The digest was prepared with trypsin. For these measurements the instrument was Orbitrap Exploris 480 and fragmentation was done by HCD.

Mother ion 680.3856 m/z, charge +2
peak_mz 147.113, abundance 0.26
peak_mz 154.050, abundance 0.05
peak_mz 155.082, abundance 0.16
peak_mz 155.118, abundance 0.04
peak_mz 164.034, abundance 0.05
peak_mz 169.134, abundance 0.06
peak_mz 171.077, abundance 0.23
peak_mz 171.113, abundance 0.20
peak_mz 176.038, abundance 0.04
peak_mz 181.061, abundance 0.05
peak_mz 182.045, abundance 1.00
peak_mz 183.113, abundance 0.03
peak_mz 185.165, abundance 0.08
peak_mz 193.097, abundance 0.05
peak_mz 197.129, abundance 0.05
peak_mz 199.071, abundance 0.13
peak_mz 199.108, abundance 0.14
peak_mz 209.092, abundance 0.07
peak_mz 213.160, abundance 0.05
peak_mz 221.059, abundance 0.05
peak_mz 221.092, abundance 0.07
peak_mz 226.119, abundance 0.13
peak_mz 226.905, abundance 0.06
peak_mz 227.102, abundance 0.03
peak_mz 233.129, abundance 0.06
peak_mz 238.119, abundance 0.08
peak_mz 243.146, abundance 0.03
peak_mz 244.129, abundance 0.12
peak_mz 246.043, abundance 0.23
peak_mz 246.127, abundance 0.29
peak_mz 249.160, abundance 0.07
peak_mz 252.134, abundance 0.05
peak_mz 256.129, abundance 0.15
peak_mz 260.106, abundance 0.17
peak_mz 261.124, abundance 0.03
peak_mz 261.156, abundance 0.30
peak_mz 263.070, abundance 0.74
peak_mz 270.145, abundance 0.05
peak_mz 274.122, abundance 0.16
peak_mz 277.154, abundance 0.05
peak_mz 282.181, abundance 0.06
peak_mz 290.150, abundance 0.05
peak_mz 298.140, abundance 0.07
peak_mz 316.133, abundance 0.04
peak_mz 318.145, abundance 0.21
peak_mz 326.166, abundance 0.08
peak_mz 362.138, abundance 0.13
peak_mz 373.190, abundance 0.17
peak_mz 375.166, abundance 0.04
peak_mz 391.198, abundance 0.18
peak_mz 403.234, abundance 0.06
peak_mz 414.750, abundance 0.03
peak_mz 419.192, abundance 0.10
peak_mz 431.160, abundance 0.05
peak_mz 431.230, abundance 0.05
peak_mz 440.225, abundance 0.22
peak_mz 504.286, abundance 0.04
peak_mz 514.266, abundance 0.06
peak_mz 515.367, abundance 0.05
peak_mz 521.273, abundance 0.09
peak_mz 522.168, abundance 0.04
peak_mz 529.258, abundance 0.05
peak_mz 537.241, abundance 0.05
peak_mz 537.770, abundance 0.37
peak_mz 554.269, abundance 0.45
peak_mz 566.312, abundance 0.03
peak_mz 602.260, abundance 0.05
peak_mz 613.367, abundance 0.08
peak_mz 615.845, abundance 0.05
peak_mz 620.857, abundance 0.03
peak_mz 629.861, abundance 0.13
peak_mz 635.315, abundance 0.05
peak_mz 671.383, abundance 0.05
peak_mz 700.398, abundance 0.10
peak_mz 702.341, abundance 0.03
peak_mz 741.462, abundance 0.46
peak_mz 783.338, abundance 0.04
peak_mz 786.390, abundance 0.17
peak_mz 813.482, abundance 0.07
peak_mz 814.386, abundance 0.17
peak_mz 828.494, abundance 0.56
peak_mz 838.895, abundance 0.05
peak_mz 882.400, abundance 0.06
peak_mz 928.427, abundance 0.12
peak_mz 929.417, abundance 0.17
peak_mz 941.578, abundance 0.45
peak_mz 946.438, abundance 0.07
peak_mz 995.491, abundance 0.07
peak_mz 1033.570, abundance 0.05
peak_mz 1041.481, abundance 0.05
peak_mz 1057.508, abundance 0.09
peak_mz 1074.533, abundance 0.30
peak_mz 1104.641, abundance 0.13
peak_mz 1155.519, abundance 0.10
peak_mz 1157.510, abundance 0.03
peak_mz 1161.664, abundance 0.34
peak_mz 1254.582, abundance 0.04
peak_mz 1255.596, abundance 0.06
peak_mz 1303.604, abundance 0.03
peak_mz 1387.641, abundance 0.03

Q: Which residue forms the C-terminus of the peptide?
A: K, lysine.

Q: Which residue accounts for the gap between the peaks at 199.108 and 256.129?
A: The distance between the peaks is 57.021, which fits the residue mass of glycine (G), 57.021.

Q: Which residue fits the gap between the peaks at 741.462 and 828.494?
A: gap=87.032; residue=serine (S); residue mass=87.032

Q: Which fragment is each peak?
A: 147.113 = y1+ +K; 515.367 = y4+ +VLR; 741.462 = y6+ +PE; 828.494 = y7+ +S; 414.750 = y7++; 941.578 = y8+ +L; 1104.641 = y9+ +Y; 1161.664 = y10+ +G; 629.861 = y11++ +P; 199.108 = b2+ +TP; 256.129 = b3+ +G; 419.192 = b4+ +Y; 620.857 = y11-H2O++; 238.119 = b3-H2O+; 514.266 = b5-H2O+; 171.113 = a2+; 391.198 = a4+; 671.383 = parent-H2O++; 318.145 = int. PGY; 431.230 = int. PGYL

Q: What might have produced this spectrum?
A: TPGYLSPEVLRK
ID confidence: 99%